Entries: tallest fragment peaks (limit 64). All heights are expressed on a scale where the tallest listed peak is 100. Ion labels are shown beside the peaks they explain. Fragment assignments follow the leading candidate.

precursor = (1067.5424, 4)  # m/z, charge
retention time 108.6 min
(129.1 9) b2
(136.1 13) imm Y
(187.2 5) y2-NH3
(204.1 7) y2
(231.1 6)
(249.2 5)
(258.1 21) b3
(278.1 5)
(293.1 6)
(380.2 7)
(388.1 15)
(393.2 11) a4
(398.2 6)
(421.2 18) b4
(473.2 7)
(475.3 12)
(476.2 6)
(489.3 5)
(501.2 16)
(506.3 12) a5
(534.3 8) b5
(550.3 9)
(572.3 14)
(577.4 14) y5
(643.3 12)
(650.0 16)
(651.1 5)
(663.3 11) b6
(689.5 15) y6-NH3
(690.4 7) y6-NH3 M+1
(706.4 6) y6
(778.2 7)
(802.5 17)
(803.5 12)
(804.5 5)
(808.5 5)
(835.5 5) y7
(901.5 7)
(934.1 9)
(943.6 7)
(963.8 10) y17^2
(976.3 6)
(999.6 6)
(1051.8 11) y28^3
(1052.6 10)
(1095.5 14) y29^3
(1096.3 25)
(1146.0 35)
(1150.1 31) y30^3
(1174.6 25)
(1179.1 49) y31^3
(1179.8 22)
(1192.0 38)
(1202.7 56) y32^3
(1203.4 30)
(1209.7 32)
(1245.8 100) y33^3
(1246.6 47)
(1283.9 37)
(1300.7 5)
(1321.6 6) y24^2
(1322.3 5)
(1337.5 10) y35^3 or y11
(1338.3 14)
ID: AGEYIEASYMNLQRPYTVAIAGYALALM(ox)NKLEEPYLGK
Estimated confidence: 50%
Lower-ranked matches: AGEYIEASYM(ox)NLQRPYTVAIAGYALALMNKLEEPYLGK (confidence 40%)
The site of the modification is ambiguous.
Protein's organism: Mus musculus

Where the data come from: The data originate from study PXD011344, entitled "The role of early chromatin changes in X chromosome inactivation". Sample: Mus musculus. Experimental condition: strain: TX1072 female embryonic stem cell line or derived clone; material: embryonic stem cell nuclear extract; extract: anti-FLAG immunoprecipitation, on-bead digest. Proteins were proteolysed with trypsin. Spectra were recorded on Orbitrap Fusion using HCD fragmentation. Expect fragment mass errors of up to 0.5 m/z.